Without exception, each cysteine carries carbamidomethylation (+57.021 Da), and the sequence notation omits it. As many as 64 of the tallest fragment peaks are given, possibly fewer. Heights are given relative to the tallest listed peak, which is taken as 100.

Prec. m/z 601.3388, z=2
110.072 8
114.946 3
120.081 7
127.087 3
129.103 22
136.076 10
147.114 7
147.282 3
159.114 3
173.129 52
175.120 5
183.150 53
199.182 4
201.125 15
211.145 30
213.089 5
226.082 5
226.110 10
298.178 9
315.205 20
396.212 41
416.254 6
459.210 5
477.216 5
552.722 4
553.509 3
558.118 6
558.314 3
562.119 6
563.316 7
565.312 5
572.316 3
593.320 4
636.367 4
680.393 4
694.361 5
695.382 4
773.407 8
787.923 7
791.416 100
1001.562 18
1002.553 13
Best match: SLPLPMFTPAK (99%)
Modifications: none; Chemical formula: C57H92N12O14S; Mass error: +4.5 ppm; Explained intensity: 76%; Cleavages seen: 8 of 10; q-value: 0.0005; Species: Pogona vitticeps; Precursor neutral mass: 1200.663 Da; Order taken from the database: S1-L2, P9-A10
What each peak is: F immonium at 120.081; y(1)-H2O at 129.103; y(1) at 147.114; a(2) at 173.129; LP-CO internal at 183.150; b(2) at 201.125; LP internal at 211.145; b(3) at 298.178; y(3) at 315.205; y(7)^2 at 396.212; y(4) at 416.254; PMFT internal at 477.216; y(5) at 563.316; y(6) at 694.361; y(7)-H2O at 773.407; y(7) at 791.416; y(9) at 1001.562

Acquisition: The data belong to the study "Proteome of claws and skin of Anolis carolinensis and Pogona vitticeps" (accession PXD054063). Organisms in this study: Anolis carolinensis and Pogona vitticeps. The study tests whether genes linked to claws (hair keratin homologs and epidermal differentiation complex genes EDYM1 and EDCCs) are expressed as proteins in lizard claws. Claws or claw-bearing toes and skin of the green anole and bearded dragon were compared by shotgun proteomics. Recorded for this sample: material: back skin. Digestion protease: trypsin. Tandem mass spectra were obtained on Orbitrap Exploris 480 by means of HCD fragmentation.